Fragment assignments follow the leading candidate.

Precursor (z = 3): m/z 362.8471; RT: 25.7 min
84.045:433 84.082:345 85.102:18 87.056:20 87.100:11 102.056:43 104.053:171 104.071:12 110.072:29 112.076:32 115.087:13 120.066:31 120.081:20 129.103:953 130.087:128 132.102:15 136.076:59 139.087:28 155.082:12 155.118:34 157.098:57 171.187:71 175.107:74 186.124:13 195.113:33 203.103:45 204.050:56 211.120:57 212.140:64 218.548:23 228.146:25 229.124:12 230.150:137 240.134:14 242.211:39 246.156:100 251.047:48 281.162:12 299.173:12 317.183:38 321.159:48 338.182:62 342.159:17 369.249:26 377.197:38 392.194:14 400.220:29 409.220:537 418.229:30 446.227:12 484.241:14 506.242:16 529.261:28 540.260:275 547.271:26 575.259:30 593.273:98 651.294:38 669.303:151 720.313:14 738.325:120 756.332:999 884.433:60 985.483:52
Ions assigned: {"y2 +RY": 338.182, "y3 +A": 409.220, "y4 +M": 540.260, "y5 +E": 669.303, "y6 +S": 756.332, "y7 +K": 884.433, "y8 +T": 985.483, "b2 +TT": 203.103, "b4 +KS": 418.229, "b5 +E": 547.271, "y2-17": 321.159, "y3-17": 392.194, "y5-18": 651.294, "y6-18": 738.325, "y8-18^2": 484.241, "b3-18^2": 157.098, "b4-18": 400.220, "b5-18": 529.261, "a2": 175.107, "TK-18 internal": 212.140, "AR internal": 228.146, "TK internal": 230.150, "TKS-18 internal": 299.173, "TKS internal": 317.183, "TKSE internal": 446.227, "imm E-18": 84.045, "imm K-17": 84.082, "imm E": 102.056, "imm M": 104.053, "imm Y": 136.076}
Sequences that fit:
1. TTKSEMARY - 0.99
Modified residues: none
Chemical formula: C45H75N13O16S
Monoisotopic mass: 1085.5175 Da
Explained intensity: 66%
Backbone bonds with an ion: 7 of 8
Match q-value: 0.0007
Source protein: Neurofilament light polypeptide (NEFL, P07196)
Organism: Homo sapiens

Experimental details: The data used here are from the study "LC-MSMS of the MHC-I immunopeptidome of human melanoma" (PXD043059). Taxonomy: Homo sapiens. Sample details: extract: MHC class I immunoprecipitated peptides. No protease was added before measurement. Spectrometer: orbitrap.